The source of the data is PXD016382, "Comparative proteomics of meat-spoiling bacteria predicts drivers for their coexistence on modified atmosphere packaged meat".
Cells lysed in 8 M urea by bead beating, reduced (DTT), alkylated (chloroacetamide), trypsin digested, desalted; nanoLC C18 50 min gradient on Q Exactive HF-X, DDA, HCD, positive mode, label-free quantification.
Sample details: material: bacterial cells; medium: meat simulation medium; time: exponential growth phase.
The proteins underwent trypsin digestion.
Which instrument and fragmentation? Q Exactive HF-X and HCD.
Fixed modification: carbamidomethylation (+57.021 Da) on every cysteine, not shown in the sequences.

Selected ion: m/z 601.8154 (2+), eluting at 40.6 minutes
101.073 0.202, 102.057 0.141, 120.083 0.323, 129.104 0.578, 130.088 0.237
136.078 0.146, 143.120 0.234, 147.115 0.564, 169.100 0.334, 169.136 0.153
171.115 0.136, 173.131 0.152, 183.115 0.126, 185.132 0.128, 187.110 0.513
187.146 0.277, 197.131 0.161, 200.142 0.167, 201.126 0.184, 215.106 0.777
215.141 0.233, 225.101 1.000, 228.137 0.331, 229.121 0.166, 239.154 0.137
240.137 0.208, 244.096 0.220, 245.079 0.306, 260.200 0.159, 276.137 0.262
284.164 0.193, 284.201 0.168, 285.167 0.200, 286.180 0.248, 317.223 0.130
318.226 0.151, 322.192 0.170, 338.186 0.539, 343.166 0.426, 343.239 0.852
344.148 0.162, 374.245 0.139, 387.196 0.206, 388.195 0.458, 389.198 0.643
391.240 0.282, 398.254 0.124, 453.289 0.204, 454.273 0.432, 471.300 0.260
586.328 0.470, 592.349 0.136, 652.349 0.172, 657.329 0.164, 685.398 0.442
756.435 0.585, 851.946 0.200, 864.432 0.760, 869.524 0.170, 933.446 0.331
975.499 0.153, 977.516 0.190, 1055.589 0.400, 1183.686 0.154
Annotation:
- y1 +K, 147.115
- y2 +L, 260.200
- y8, 975.499
- b2 +LN, 228.137
- y1-NH3, 130.088
- a2, 200.142
Peptide: LNLDENM(ox)PLK [90%]
Chemical formula: C51H87N13O18S; Calculated monoisotopic mass: 1201.6013 Da; Mass error: +12.4 ppm; Intensity explained: 9%; Bond coverage: 3 of 9; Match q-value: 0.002; Precursor neutral mass: 1201.616 Da; Order taken from the database: L1-N2, L3-P8